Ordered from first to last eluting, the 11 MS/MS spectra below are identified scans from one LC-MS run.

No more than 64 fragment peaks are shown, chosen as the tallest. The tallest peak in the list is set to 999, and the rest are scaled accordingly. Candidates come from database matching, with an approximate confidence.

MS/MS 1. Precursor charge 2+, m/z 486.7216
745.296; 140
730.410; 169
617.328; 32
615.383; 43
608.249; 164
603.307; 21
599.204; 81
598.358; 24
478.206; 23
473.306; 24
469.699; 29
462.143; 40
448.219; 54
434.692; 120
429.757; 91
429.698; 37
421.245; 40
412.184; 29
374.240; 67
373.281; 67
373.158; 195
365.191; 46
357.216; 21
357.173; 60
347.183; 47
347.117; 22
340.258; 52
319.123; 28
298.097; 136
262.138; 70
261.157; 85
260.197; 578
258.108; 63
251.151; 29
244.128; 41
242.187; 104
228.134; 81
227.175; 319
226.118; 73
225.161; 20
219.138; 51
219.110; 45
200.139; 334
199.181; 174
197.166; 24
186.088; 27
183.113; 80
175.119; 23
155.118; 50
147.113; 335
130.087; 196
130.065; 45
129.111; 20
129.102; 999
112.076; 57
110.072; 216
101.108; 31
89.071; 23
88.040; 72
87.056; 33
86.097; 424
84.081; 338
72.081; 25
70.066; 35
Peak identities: y(1) +K 147.113; y(2) +D 262.138; y(3) +W 448.219; y(4) +C(cam) 608.249; y(5)^2 +H 373.158; y(6)^2 +L 429.698; b(2) +NL 228.134; b(3) +H 365.191; y(1)-H2O 129.102; y(1)-NH3 130.087; y(2)-H2O 244.128; b(3)-H2O 347.183; a(1) 87.056; a(2) 200.139; precursor-NH3^2 478.206; int(C(cam)WD) 462.143; int(HC(cam)WD) 599.204; imm(K-NH3) 84.081; imm(L/I) 86.097; imm(D) 88.040; imm(K) 101.108; imm(H) 110.072
Top hit: NLHC(cam)WDK (firm, 99%)

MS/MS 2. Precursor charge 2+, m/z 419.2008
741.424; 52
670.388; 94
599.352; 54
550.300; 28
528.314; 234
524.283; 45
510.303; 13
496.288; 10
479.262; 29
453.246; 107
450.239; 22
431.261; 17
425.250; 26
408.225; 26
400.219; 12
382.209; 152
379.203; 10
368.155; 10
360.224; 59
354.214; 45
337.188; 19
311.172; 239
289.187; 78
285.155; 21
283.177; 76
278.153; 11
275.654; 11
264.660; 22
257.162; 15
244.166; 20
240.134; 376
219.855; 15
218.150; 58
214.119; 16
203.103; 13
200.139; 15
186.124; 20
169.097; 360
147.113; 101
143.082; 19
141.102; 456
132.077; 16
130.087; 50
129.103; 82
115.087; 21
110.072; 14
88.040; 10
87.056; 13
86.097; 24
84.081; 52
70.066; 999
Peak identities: y(1) +K 147.113; y(2) +M 278.153; y(3) +T 379.203; y(4) +A 450.239; y(1)-H2O 129.103; y(1)-NH3 130.087; a(1) 87.056; imm(K-NH3) 84.081; imm(L/I) 86.097
Top hit: NC(cam)IATMK (good, 90%)

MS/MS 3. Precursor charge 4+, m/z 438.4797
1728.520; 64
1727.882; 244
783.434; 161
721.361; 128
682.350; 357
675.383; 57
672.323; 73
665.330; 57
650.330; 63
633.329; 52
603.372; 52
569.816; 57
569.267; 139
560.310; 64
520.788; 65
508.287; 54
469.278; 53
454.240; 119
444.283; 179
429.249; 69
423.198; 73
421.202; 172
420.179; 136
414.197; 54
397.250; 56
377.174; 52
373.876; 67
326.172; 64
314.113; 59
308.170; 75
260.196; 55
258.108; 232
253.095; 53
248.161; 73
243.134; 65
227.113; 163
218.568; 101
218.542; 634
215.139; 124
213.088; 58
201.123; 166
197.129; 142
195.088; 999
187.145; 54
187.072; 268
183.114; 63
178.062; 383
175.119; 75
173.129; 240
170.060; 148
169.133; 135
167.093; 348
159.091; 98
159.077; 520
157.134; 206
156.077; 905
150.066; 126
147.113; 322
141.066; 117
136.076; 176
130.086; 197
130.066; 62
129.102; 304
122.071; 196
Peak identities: y(1) +K 147.113; y(6) 783.434; y(9)^2 +GTV 520.788; b(2) +DA 187.072; b(3) +A 258.108; y(1)-H2O 129.102; y(1)-NH3 130.086; y(10)-H2O^2 560.310; y(12)-NH3^2 682.350; a(2) 159.077; int(ELHK) 508.287
Top hit: DAALENPGTVEELHKK (good, 90%)

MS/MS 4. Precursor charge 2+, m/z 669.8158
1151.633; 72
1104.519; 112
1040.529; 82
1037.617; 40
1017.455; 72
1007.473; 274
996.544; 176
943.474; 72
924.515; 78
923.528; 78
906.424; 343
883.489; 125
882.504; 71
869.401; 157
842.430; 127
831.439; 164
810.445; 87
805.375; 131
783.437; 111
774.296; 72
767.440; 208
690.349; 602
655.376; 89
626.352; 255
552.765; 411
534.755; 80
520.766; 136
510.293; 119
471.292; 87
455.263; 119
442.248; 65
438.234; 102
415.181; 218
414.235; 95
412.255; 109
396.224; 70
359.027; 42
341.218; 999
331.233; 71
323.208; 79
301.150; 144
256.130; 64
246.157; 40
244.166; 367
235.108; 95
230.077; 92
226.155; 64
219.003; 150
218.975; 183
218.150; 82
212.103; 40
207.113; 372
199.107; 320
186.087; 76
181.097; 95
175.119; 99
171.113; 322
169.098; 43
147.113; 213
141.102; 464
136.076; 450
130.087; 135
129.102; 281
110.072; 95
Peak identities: y(1) +K 147.113; y(2) +A 218.150; y(3) +I 331.233; y(6) +PM(ox)D 690.349; y(7) +D 805.375; y(8) +T 906.424; y(9) +T 1007.473; y(10) +P 1104.519; y(10)^2 552.765; b(2) +YA 235.108; y(1)-H2O 129.102; y(1)-NH3 130.087; y(6)-CH4SO 626.352; y(8)-CH4SO 842.430; y(9)-CH4SO 943.474; y(10)-CH4SO 1040.529; y(10)-CH4SO^2 520.766; a(2) 207.113; int(PTTD) 415.181; imm(Y) 136.076
Top hit: YAPTTDPM(ox)DIAK (firm, 99%)

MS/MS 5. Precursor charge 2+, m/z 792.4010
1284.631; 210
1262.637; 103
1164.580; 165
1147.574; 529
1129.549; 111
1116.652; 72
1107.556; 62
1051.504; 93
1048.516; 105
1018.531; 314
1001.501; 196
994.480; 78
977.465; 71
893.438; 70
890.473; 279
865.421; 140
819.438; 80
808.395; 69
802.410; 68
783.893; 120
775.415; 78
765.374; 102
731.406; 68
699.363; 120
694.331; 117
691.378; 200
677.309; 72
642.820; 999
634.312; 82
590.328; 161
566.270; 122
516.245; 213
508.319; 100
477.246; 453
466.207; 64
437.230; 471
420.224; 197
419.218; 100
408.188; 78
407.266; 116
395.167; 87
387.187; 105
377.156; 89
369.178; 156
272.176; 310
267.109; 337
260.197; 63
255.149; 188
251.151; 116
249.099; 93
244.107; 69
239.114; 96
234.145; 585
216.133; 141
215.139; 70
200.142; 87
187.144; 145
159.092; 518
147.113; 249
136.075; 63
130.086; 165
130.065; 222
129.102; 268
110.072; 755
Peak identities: y(1) +K 147.113; y(2) +S 234.145; y(3) +W 420.224; y(4) +G 477.246; y(5) +L 590.328; y(6) +T 691.378; y(7) +Q 819.438; y(8) +A 890.473; y(9) +Q 1018.531; y(10) +E 1147.574; y(11) +H 1284.631; y(11)^2 642.820; y(12)^2 +L 699.363; b(3) +WLH 437.230; b(4) +E 566.270; b(5) +Q 694.331; b(6) +A 765.374; b(8) +QT 994.480; b(9) +L 1107.556; b(10) +G 1164.580; y(1)-H2O 129.102; y(1)-NH3 130.086; y(2)-H2O 216.133; y(7)-NH3 802.410; y(9)-NH3 1001.501; y(11)-NH3^2 634.312; b(3)-H2O 419.218; b(5)-NH3 677.309; a(2) 272.176; precursor-NH3^2 783.893; int(TL-CO) 187.144; int(TL) 215.139; int(HE-CO) 239.114; int(GW) 244.107; int(HE-H2O) 249.099; int(LH) 251.151; int(HE) 267.109; int(HEQ-H2O) 377.156; int(HEQ) 395.167; int(HEQA) 466.207; imm(H) 110.072; imm(W) 159.092
Top hit: WLHEQAQTLGWSK (firm, 99%)

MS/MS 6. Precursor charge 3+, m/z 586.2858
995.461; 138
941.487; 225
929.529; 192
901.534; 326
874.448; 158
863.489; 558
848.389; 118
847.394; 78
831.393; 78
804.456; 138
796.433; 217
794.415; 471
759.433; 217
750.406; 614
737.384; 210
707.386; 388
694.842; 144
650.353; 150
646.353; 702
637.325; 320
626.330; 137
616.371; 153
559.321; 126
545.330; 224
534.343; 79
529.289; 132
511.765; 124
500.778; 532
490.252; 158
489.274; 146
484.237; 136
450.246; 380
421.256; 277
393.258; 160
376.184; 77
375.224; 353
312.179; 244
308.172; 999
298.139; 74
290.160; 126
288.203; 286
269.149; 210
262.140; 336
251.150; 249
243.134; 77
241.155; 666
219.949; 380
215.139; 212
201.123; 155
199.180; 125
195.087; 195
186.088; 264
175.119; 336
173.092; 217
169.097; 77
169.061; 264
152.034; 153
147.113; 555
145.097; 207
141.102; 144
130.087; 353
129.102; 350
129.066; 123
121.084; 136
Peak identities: y(1) +K 147.113; y(6) 737.384; y(7) +H 874.448; b(2) +GQ 186.088; y(1)-H2O 129.102; y(1)-NH3 130.087; y(2)-NH3 201.123; b(2)-NH3 169.061
Top hit: GQSPAEAELHYLENAK (good, 90%)
Likely interfering peptide: LGHLIFDLDK (2+, m/z 585.83): y(2) 262.140; b(3) 308.172; y(3) 375.224; b(4) 421.256; y(4) 490.252; b(5) 534.343; y(6) 750.406; b(7) 796.433; y(7) 863.489

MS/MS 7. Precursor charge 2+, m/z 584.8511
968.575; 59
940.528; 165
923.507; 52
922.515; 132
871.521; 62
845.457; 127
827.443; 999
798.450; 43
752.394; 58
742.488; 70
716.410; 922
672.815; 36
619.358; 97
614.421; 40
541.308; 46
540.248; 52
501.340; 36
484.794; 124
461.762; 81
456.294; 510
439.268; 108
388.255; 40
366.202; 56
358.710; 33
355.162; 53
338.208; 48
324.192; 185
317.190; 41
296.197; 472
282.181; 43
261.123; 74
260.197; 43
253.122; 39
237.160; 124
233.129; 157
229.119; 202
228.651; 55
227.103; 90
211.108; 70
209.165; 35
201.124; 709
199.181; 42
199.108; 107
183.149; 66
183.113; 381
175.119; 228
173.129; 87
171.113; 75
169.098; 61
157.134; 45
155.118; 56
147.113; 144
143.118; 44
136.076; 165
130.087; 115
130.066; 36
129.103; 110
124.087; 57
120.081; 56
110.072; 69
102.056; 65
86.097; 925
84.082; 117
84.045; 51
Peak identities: y(1) +K 147.113; y(2) +I 260.197; y(3) +Q 388.255; y(4) +I 501.340; y(5) +L 614.421; y(6) +Q 742.488; y(7) +E 871.521; y(8) +P 968.575; y(8)^2 484.794; b(2) +LS 201.124; y(1)-H2O 129.103; y(1)-NH3 130.087; b(2)-H2O 183.113; a(2) 173.129; int(PEQ) 355.162; imm(E-H2O) 84.045; imm(K-NH3) 84.082; imm(L/I) 86.097; imm(E) 102.056
Top hit: LSPEQLIQIK (firm, 99%)

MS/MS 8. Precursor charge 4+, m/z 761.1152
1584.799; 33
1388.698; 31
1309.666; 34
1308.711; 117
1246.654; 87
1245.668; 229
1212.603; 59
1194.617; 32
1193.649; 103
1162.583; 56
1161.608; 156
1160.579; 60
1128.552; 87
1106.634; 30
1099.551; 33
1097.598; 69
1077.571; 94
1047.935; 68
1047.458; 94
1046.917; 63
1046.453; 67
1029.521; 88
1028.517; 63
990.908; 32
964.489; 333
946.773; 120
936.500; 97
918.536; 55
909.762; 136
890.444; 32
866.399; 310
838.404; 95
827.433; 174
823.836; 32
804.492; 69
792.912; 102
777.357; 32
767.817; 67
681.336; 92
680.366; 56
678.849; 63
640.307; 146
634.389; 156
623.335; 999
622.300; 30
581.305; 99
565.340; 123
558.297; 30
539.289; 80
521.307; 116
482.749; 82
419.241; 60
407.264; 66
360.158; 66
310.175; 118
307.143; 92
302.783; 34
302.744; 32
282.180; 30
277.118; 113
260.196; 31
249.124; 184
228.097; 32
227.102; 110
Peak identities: y(2) +C(cam)K 307.143; y(6) 777.357; y(7) +L 890.444; y(9) +TH 1128.552; y(11) +FI 1388.698; y(13) +PV 1584.799; y(13)^2 792.912; b(6) 640.307; b(8) +PE 866.399; b(6)-H2O 622.300; a(8) 838.404
Top hit: EGRPEAPEPTYETPVFITHLNNIEC(cam)K (good, 90%)
Likely interfering peptide: FEPALHFDVGVYK (2+, m/z 761.39): b(2) 277.118; y(2) 310.175; y(6) 680.366; y(7) 827.433; y(8) 964.489; y(9) 1077.571; b(11) 1212.603; y(11) 1245.668

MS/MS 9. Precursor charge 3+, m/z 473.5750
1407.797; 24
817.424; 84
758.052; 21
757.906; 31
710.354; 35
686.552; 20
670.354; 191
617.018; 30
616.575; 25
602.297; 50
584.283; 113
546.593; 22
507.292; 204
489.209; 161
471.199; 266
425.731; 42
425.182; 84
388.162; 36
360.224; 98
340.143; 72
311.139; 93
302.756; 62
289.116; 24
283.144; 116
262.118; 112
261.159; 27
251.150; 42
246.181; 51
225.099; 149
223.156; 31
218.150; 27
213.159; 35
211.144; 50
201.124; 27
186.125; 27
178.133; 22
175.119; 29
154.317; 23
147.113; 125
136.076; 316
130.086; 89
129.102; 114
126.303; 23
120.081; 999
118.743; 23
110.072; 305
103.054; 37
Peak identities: y(1) +K 147.113; y(2) +V 246.181; y(3) +N 360.224; y(4) +F 507.292; y(5) +Y 670.354; y(6) +F 817.424; b(2) +HS 225.099; b(3) +Y 388.162; b(4) +T 489.209; b(5) +L 602.297; y(1)-H2O 129.102; y(1)-NH3 130.086; b(4)-H2O 471.199; b(5)-H2O 584.283; int(LF) 261.159; int(FN) 262.118; int(FY-CO) 283.144; int(FY) 311.139; int(YFN) 425.182; imm(H) 110.072; imm(F) 120.081; imm(Y) 136.076
Top hit: HSYTLFYFNVK (firm, 99%)

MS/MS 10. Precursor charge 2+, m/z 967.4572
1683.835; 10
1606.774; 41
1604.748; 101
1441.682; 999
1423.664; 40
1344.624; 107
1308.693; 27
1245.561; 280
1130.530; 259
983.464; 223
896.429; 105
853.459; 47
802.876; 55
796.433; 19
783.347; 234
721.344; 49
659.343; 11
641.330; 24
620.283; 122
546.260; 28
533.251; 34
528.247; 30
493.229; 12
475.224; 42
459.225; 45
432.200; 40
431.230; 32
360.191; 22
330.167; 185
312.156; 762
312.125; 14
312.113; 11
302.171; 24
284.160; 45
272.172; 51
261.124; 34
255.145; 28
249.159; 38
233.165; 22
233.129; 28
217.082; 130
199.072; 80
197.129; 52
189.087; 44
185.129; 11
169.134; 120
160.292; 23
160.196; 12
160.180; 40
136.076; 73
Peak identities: y(2) +PR 272.172; y(3) +C(cam) 432.200; y(4) +T 533.251; y(5) +S 620.283; y(6) +Y 783.347; y(7) +I 896.429; y(8) +S 983.464; y(9) +F 1130.530; y(10) +D 1245.561; y(11) +V 1344.624; y(12) +P 1441.682; y(12)^2 721.344; y(13) +Y 1604.748; y(13)^2 802.876; b(2) +DT 217.082; b(3) +I 330.167; b(4) +Y 493.229; y(2)-NH3 255.145; y(12)-H2O 1423.664; b(2)-H2O 199.072; b(3)-H2O 312.156; b(4)-H2O 475.224; a(2) 189.087; a(3) 302.171; int(PV-CO) 169.134; int(PV) 197.129; int(YP-CO) 233.129; int(YP) 261.124; int(YPV) 360.191; int(PVDF) 459.225; int(PVDFS) 546.260; int(PVDFSI) 659.343; imm(Y) 136.076
Top hit: DTIYPVDFSIYSTC(cam)PR (firm, 99%)

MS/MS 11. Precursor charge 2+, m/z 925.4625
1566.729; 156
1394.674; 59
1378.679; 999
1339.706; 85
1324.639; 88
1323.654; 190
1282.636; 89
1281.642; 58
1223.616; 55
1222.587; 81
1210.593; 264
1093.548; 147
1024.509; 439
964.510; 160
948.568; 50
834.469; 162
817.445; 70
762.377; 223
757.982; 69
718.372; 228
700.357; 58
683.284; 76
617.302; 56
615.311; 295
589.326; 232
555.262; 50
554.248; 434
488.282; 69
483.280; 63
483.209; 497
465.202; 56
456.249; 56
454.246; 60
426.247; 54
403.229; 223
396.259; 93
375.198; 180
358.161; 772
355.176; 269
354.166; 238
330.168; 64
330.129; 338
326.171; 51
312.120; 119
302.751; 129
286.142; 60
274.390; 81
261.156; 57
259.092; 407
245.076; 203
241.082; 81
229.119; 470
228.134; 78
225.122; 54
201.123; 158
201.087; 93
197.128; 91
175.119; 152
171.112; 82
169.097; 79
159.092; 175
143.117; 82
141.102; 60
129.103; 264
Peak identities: y(2) +NK 261.156; y(3) +N 375.198; y(4) +L 488.282; y(5) +T 589.326; y(6) +E 718.372; y(7) +V 817.445; y(8) +F 964.510; y(9) +E 1093.548; y(10) +E 1222.587; y(11) +T 1323.654; y(12) +A 1394.674; y(14) +GD 1566.729; b(2) +GL 171.112; b(5) +LGD 456.249; y(1)-H2O 129.103; y(6)-H2O 700.357; a(2) 143.117
Top hit: GLLGDATEEFVETLNNK (firm, 99%)

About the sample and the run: The sample analysed here came from Drosophila melanogaster. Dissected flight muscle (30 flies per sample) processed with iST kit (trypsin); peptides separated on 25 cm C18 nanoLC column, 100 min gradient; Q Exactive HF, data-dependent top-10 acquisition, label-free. The sample was digested using trypsin. The peptide ions were fragmented by HCD; the mass spectrometer was Q Exactive HF.